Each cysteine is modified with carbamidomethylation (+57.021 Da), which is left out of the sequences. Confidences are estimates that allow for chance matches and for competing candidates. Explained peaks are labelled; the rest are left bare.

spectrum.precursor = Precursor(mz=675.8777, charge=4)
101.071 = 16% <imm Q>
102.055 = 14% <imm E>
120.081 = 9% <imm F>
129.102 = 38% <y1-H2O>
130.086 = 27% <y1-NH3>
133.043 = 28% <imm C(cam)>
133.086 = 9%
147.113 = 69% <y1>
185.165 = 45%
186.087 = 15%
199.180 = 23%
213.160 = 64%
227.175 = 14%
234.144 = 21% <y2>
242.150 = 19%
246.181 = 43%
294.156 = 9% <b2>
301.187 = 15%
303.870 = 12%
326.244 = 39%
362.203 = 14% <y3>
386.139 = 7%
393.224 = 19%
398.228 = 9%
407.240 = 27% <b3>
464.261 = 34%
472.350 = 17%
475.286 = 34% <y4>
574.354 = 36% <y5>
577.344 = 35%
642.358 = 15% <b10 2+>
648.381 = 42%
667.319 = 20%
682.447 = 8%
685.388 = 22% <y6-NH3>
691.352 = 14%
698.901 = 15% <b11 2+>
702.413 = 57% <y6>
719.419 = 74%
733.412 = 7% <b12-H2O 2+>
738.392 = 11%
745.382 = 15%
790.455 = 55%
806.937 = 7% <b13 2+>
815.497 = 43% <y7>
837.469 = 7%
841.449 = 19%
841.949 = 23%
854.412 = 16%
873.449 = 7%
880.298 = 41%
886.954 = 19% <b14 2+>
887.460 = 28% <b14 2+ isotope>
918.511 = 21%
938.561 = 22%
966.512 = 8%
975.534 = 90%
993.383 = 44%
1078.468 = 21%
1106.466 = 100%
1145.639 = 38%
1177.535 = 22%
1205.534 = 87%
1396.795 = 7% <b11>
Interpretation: [Formyl]-HKIPVKYLEFISECIIQVLQSK (highly likely)
Elemental formula: C125H202N30O34S; Calculated mass: 2699.4720 Da; Precursor mass error: +3.6 ppm; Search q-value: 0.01; From protein: Myoglobin (MB, P02144)

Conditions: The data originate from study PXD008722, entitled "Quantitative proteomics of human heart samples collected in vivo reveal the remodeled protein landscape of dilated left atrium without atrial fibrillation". Taxon: Homo sapiens. The proteins underwent trypsin digestion. Instrument: Q Exactive; fragmentation: HCD.